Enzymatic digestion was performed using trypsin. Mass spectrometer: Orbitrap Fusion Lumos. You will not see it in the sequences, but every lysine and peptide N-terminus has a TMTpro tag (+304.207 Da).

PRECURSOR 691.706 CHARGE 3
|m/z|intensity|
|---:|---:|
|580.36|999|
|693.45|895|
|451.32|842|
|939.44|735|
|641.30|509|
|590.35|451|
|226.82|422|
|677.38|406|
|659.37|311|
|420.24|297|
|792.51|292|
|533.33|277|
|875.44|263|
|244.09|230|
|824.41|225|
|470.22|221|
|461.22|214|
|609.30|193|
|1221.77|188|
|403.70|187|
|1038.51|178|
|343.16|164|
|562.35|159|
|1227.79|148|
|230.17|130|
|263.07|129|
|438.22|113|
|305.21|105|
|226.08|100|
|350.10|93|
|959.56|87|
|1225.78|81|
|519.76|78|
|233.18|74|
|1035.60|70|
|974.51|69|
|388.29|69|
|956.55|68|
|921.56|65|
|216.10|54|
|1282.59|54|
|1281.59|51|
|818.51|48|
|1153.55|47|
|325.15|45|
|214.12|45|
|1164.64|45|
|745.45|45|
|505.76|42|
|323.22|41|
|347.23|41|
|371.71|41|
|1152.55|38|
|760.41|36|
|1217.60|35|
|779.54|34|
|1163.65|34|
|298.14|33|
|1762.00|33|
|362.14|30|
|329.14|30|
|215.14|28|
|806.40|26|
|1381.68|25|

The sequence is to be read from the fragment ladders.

Precursor m/z 691.706, charge 3+, neutral mass 2072.096 Da.

For the y series, read from the C-terminus and start from water plus a proton (19.018):
y1 451.32: +432.30 = K(+304.21)
y2 580.36: +129.04 = E
y3 693.45: +113.09 = L/I
y4 792.51: +99.06 = V
y5 921.56: +129.05 = E
y6 1035.60: +114.04 = N
What remains between the final y ion and the whole peptide (MH+)? 1037.50 = residues not identified by this step

b series (read from the N-terminus; start 1.007, a proton):
b1 420.24: +419.23 = D with the terminal +304.21
b2 533.33: +113.09 = L/I
b3 590.35: +57.02 = G
b4 677.38: +87.03 = S
b5 824.41: +147.03 = M(+15.99)
b6 939.44: +115.03 = D
b7 1038.51: +99.07 = V
b8 1152.55: +114.04 = N
b9 1281.59: +129.04 = E

Sequence matched: DLGSM[Oxidation]DVNEVIEK (theoretical mass 2072.096 Da). The masses do not tell L from I, so that choice is not read from the ladders.

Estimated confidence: 0.99
Fragment assignments: {"y2": 580.36, "y3": 693.45, "y1": 451.32, "b6": 939.44, "b3": 590.35, "b4": 677.38, "b4-H2O": 659.37, "b1": 420.24, "y4": 792.51, "b2": 533.33, "b6-CH4SO": 875.44, "internal-NE": 244.09, "b5": 824.41, "b7": 1038.51, "internal-VNE": 343.16, "a3": 562.35, "internal-M[Oxidation]D": 263.07, "tag ion": 305.21, "internal-NE-H2O": 226.08, "internal-SM[Oxidation]D": 350.10, "y6": 1035.60, "b7-CH4SO": 974.51, "y5": 921.56, "internal-NE-CO": 216.10, "b9 iso1": 1282.59, "b9": 1281.59, "b8 iso1": 1153.55, "internal-VNE-H2O": 325.15, "internal-VN": 214.12, "y3^2": 347.23, "b8": 1152.55, "b5-CH4SO": 760.41, "b9-CH4SO": 1217.60, "internal-M[Oxidation]DV": 362.14, "internal-DVN": 329.14, "b5-H2O": 806.40}